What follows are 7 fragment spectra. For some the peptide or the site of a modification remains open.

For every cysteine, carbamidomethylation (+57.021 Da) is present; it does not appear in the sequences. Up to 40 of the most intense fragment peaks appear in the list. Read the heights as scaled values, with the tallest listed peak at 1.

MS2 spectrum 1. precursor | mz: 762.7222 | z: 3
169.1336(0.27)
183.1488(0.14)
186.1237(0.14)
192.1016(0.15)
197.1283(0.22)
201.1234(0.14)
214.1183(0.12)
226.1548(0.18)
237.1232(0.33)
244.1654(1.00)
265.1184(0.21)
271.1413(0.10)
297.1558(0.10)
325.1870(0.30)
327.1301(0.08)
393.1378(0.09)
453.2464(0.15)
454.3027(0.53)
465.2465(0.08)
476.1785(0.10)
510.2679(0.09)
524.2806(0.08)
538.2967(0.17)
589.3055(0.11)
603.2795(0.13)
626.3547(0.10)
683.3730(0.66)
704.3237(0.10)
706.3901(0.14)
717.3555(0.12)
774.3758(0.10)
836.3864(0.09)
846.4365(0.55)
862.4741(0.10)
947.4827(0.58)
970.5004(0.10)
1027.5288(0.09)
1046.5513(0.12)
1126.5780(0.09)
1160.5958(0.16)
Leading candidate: [Acetyl]-TPTQQGNMQVLVTYGGDPIPK
Probability: 0.90
Lower-ranked matches: none found
Elemental formula: C100H160N26O33S; Precursor error: +3.8 ppm
Annotation:
169.1336(0.27) ?
183.1488(0.14) ?
186.1237(0.14) ?
192.1016(0.15) ?
197.1283(0.22) ?
201.1234(0.14) int. VT
214.1183(0.12) ?
226.1548(0.18) y2-H2O+
237.1232(0.33) int. TY-CO
244.1654(1.00) y2+
265.1184(0.21) int. TY
271.1413(0.10) ?
297.1558(0.10) ?
325.1870(0.30) ?
327.1301(0.08) int. GGDP
393.1378(0.09) int. YGGD
453.2464(0.15) ?
454.3027(0.53) y4+
465.2465(0.08) ?
476.1785(0.10) ?
510.2679(0.09) ?
524.2806(0.08) ?
538.2967(0.17) ?
589.3055(0.11) ?
603.2795(0.13) ?
626.3547(0.10) y6+
683.3730(0.66) y7+
704.3237(0.10) ?
706.3901(0.14) ?
717.3555(0.12) ?
774.3758(0.10) ?
836.3864(0.09) ?
846.4365(0.55) y8+
862.4741(0.10) ?
947.4827(0.58) y9+
970.5004(0.10) ?
1027.5288(0.09) ?
1046.5513(0.12) y10+
1126.5780(0.09) ?
1160.5958(0.16) ?

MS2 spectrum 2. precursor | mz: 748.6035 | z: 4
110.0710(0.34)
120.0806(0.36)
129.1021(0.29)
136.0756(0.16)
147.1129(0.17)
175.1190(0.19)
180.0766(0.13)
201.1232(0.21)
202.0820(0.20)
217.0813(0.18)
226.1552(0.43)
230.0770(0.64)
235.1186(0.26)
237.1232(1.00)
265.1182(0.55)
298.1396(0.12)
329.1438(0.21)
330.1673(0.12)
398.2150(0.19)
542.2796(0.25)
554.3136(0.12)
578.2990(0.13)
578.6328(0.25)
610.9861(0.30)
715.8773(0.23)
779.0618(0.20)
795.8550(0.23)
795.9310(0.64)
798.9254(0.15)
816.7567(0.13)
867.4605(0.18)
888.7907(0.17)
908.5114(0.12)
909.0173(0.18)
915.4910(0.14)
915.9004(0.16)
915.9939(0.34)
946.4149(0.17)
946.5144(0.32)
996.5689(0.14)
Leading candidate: NDVTDIADDGCPKPPEIAHGYVEHSVR
Probability: 0.60
Lower-ranked matches: none found
Annotation:
110.0710(0.34) H immonium
120.0806(0.36) ?
129.1021(0.29) ?
136.0756(0.16) Y immonium
147.1129(0.17) ?
175.1190(0.19) y1+
180.0766(0.13) ?
201.1232(0.21) ?
202.0820(0.20) a2+
217.0813(0.18) ?
226.1552(0.43) ?
230.0770(0.64) b2+
235.1186(0.26) ?
237.1232(1.00) ?
265.1182(0.55) ?
298.1396(0.12) ?
329.1438(0.21) b3+
330.1673(0.12) int. TDI
398.2150(0.19) ?
542.2796(0.25) y9++
554.3136(0.12) ?
578.2990(0.13) ?
578.6328(0.25) ?
610.9861(0.30) ?
715.8773(0.23) ?
779.0618(0.20) ?
795.8550(0.23) ?
795.9310(0.64) ?
798.9254(0.15) ?
816.7567(0.13) ?
867.4605(0.18) ?
888.7907(0.17) ?
908.5114(0.12) ?
909.0173(0.18) ?
915.4910(0.14) ?
915.9004(0.16) ?
915.9939(0.34) ?
946.4149(0.17) b18-NH3++
946.5144(0.32) ?
996.5689(0.14) ?

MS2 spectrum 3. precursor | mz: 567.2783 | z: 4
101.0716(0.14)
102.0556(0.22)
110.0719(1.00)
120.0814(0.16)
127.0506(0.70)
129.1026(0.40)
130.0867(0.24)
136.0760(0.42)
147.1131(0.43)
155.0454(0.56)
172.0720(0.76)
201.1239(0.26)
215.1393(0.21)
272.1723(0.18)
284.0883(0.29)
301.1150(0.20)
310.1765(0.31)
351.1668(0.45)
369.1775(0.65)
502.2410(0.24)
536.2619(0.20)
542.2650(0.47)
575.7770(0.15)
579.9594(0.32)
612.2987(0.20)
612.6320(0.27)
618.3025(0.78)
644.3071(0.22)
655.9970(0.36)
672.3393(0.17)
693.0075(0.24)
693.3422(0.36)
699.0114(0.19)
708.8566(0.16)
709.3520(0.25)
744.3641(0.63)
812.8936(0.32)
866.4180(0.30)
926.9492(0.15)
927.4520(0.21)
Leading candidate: GNEIDLHTVHFHGHSFQYK
Probability: 0.99
Lower-ranked matches: none found
Elemental formula: C103H144N30O29; Precursor error: +5.5 ppm
Annotation:
101.0716(0.14) Q immonium
102.0556(0.22) E immonium
110.0719(1.00) H immonium
120.0814(0.16) F immonium
127.0506(0.70) ?
129.1026(0.40) y1-H2O+
130.0867(0.24) y1-NH3+
136.0760(0.42) Y immonium
147.1131(0.43) y1+
155.0454(0.56) b2-NH3+
172.0720(0.76) b2+
201.1239(0.26) int. TV
215.1393(0.21) ?
272.1723(0.18) ?
284.0883(0.29) b3-NH3+
301.1150(0.20) b3+
310.1765(0.31) y2+
351.1668(0.45) ?
369.1775(0.65) ?
502.2410(0.24) y8++
536.2619(0.20) ?
542.2650(0.47) y13+++
575.7770(0.15) y9++
579.9594(0.32) y14+++
612.2987(0.20) ?
612.6320(0.27) ?
618.3025(0.78) y15+++
644.3071(0.22) y10++
655.9970(0.36) y16+++
672.3393(0.17) y5+
693.0075(0.24) ?
693.3422(0.36) ?
699.0114(0.19) y17+++
708.8566(0.16) ?
709.3520(0.25) ?
744.3641(0.63) y12++
812.8936(0.32) y13++
866.4180(0.30) y7+
926.9492(0.15) y15++
927.4520(0.21) y15++ isotope

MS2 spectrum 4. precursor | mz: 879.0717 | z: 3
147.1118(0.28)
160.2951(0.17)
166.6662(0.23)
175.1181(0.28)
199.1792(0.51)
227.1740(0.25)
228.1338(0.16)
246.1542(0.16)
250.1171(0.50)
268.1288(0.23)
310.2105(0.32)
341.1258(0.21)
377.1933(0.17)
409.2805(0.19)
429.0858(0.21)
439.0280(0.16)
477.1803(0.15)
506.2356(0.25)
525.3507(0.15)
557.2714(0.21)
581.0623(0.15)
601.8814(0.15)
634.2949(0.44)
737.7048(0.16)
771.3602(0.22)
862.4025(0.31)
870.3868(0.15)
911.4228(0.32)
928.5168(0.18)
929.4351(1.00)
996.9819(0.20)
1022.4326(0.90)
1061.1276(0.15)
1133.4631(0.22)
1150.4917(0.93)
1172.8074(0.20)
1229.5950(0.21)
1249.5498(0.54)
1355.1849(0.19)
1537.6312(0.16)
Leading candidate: PVLVSCDSAPCTVVQCDLQEMAR
Probability: 0.99
Lower-ranked matches: none found
Elemental formula: C107H179N31O38S4; Precursor error: +0.9 ppm
Annotation:
147.1118(0.28) ?
160.2951(0.17) ?
166.6662(0.23) ?
175.1181(0.28) y1+
199.1792(0.51) ?
227.1740(0.25) ?
228.1338(0.16) int. VQ
246.1542(0.16) y2+
250.1171(0.50) ?
268.1288(0.23) ?
310.2105(0.32) b3+
341.1258(0.21) ?
377.1933(0.17) y3+
409.2805(0.19) b4+
429.0858(0.21) ?
439.0280(0.16) ?
477.1803(0.15) ?
506.2356(0.25) y4+
525.3507(0.15) ?
557.2714(0.21) int. PCTVV
581.0623(0.15) ?
601.8814(0.15) ?
634.2949(0.44) y5+
737.7048(0.16) ?
771.3602(0.22) b7+
862.4025(0.31) y7+
870.3868(0.15) ?
911.4228(0.32) b9-H2O+
928.5168(0.18) ?
929.4351(1.00) b9+
996.9819(0.20) ?
1022.4326(0.90) y8+
1061.1276(0.15) ?
1133.4631(0.22) y9-NH3+
1150.4917(0.93) y9+
1172.8074(0.20) ?
1229.5950(0.21) ?
1249.5498(0.54) y10+
1355.1849(0.19) ?
1537.6312(0.16) ?

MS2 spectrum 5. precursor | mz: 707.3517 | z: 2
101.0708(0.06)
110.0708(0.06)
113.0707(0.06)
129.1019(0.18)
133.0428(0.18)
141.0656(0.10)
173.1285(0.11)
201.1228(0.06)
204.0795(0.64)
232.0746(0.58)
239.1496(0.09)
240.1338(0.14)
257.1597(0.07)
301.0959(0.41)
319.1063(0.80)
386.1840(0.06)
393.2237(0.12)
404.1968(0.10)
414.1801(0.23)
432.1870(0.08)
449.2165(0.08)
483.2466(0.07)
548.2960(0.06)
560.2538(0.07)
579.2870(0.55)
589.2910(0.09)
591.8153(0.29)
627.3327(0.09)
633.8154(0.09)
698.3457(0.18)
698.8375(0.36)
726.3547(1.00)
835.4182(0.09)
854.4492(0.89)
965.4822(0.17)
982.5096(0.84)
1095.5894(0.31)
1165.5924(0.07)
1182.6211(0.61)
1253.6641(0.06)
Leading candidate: CASLQKFGERAF
Probability: 0.99
Lower-ranked matches: none found
Elemental formula: C62H96N18O18S; Precursor error: +1.3 ppm
Annotation:
101.0708(0.06) Q immonium
110.0708(0.06) ?
113.0707(0.06) ?
129.1019(0.18) ?
133.0428(0.18) a1+
141.0656(0.10) ?
173.1285(0.11) int. SL-CO
201.1228(0.06) int. SL
204.0795(0.64) a2+
232.0746(0.58) b2+
239.1496(0.09) ?
240.1338(0.14) ?
257.1597(0.07) int. QK
301.0959(0.41) b3-H2O+
319.1063(0.80) b3+
386.1840(0.06) ?
393.2237(0.12) y3+
404.1968(0.10) a4+
414.1801(0.23) b4-H2O+
432.1870(0.08) b4+
449.2165(0.08) ?
483.2466(0.07) y8-NH3++
548.2960(0.06) y9++
560.2538(0.07) b5+
579.2870(0.55) y5+
589.2910(0.09) b10++
591.8153(0.29) y10++
627.3327(0.09) y11++
633.8154(0.09) ?
698.3457(0.18) precursor-H2O++
698.8375(0.36) precursor-NH3++
726.3547(1.00) y6+
835.4182(0.09) b7+
854.4492(0.89) y7+
965.4822(0.17) y8-NH3+
982.5096(0.84) y8+
1095.5894(0.31) y9+
1165.5924(0.07) y10-NH3+
1182.6211(0.61) y10+
1253.6641(0.06) y11+

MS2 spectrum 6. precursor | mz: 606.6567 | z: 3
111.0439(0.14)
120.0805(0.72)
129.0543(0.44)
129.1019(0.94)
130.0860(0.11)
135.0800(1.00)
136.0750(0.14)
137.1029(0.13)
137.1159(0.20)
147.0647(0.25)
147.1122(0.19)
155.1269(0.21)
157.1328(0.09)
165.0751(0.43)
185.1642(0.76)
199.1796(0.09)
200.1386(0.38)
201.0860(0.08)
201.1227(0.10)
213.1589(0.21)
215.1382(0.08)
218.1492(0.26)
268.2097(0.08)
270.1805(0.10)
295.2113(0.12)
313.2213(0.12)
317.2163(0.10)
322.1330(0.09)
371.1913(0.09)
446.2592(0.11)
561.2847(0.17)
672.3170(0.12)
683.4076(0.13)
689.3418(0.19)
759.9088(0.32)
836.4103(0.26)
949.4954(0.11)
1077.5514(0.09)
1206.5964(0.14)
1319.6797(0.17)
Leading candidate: [Acetyl]-EKAKLEQLFQDEVAK
Probability: 0.90
Lower-ranked matches: none found
Elemental formula: C81H132N20O27; Precursor error: -4.8 ppm
Annotation:
111.0439(0.14) ?
120.0805(0.72) F immonium
129.0543(0.44) ?
129.1019(0.94) y1-H2O+
130.0860(0.11) y1-NH3+
135.0800(1.00) ?
136.0750(0.14) ?
137.1029(0.13) ?
137.1159(0.20) ?
147.0647(0.25) ?
147.1122(0.19) y1+
155.1269(0.21) ?
157.1328(0.09) ?
165.0751(0.43) ?
185.1642(0.76) ?
199.1796(0.09) ?
200.1386(0.38) y2-H2O+
201.0860(0.08) ?
201.1227(0.10) y2-NH3+
213.1589(0.21) ?
215.1382(0.08) ?
218.1492(0.26) y2+
268.2097(0.08) ?
270.1805(0.10) ?
295.2113(0.12) ?
313.2213(0.12) int. AKL
317.2163(0.10) y3+
322.1330(0.09) ?
371.1913(0.09) b3+
446.2592(0.11) y4+
561.2847(0.17) y5+
672.3170(0.12) y6-NH3+
683.4076(0.13) ?
689.3418(0.19) y6+
759.9088(0.32) y13++
836.4103(0.26) y7+
949.4954(0.11) y8+
1077.5514(0.09) y9+
1206.5964(0.14) y10+
1319.6797(0.17) y11+

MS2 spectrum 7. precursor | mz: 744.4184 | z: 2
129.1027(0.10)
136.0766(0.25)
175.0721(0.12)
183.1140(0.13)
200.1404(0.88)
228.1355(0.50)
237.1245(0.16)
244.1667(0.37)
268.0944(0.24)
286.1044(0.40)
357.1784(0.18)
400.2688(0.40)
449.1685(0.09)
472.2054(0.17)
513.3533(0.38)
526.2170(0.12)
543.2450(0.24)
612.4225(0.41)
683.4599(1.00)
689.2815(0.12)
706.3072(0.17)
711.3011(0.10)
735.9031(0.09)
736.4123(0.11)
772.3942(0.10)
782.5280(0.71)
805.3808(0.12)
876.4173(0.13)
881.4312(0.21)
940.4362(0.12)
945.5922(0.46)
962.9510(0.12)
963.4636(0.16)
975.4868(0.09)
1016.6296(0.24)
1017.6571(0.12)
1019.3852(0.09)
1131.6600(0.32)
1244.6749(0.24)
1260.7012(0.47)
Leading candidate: NIEDAYVAVIRPK
Probability: 0.99
Lower-ranked matches: none found
Elemental formula: C67H110N18O20; Precursor error: +5.3 ppm
Annotation:
129.1027(0.10) y1-H2O+
136.0766(0.25) Y immonium
175.0721(0.12) ?
183.1140(0.13) ?
200.1404(0.88) a2+
228.1355(0.50) b2+
237.1245(0.16) ?
244.1667(0.37) y2+
268.0944(0.24) ?
286.1044(0.40) ?
357.1784(0.18) b3+
400.2688(0.40) y3+
449.1685(0.09) ?
472.2054(0.17) b4+
513.3533(0.38) y4+
526.2170(0.12) b5-NH3+
543.2450(0.24) b5+
612.4225(0.41) y5+
683.4599(1.00) y6+
689.2815(0.12) b6-NH3+
706.3072(0.17) b6+
711.3011(0.10) ?
735.9031(0.09) precursor-NH3++
736.4123(0.11) ?
772.3942(0.10) ?
782.5280(0.71) y7+
805.3808(0.12) b7+
876.4173(0.13) b8+
881.4312(0.21) ?
940.4362(0.12) ?
945.5922(0.46) y8+
962.9510(0.12) ?
963.4636(0.16) ?
975.4868(0.09) b9+
1016.6296(0.24) y9+
1017.6571(0.12) ?
1019.3852(0.09) ?
1131.6600(0.32) y10+
1244.6749(0.24) b11+
1260.7012(0.47) y11+

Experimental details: Sample: Homo sapiens. Fragmentation method: HCD.